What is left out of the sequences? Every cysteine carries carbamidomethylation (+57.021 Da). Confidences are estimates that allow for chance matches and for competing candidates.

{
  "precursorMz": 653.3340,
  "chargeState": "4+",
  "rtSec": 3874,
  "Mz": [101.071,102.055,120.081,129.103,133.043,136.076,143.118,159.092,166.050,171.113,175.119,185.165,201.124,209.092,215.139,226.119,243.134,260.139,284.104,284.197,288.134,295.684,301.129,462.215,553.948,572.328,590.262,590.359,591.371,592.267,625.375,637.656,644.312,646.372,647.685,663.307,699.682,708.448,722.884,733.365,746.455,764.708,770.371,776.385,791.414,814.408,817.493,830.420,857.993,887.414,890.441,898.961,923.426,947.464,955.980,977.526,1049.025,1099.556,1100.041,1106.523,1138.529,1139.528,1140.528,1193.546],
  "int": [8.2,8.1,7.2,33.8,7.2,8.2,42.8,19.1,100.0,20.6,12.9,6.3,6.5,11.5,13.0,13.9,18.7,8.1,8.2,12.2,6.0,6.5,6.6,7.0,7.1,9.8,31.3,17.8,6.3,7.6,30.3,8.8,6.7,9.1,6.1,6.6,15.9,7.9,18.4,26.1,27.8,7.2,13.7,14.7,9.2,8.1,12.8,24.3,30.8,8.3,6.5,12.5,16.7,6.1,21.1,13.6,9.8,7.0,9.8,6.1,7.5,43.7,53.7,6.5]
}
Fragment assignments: 101.07 is immonium Q; 102.06 is immonium E; 133.04 is immonium C(cam); 143.12 is a2; 159.09 is immonium W; 171.11 is b2; 175.12 is y1; 284.20 is b3; 295.68 is y5 2+; 590.36 is y5; 637.66 is y17 3+; 699.68 is y18 3+; 722.88 is y13 2+; 733.37 is y19 3+; 746.46 is y7; 776.39 is y20 3+; 791.41 is y14 2+; 814.41 is b7; 817.49 is y8; 890.44 is y16-NH3 2+; 898.96 is y16 2+; 947.46 is y17-NH3 2+; 955.98 is y17 2+; 977.53 is y9; 1049.03 is y18 2+; 1099.56 is y19 2+
What it could be:
1. GLIETWNSQHPELQCAGVTVSKR, 99%
Elemental formula: C112H180N34O36S
Explained intensity: 38%
Backbone bonds with an ion: 13 of 22
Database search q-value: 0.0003

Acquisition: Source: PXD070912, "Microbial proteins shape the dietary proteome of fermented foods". The sample: material: tempeh; extract: SDS lysate, S-Trap tryptic peptides. Proteolysis: trypsin. For these measurements the instrument was Orbitrap Exploris 480 and fragmentation was done by HCD.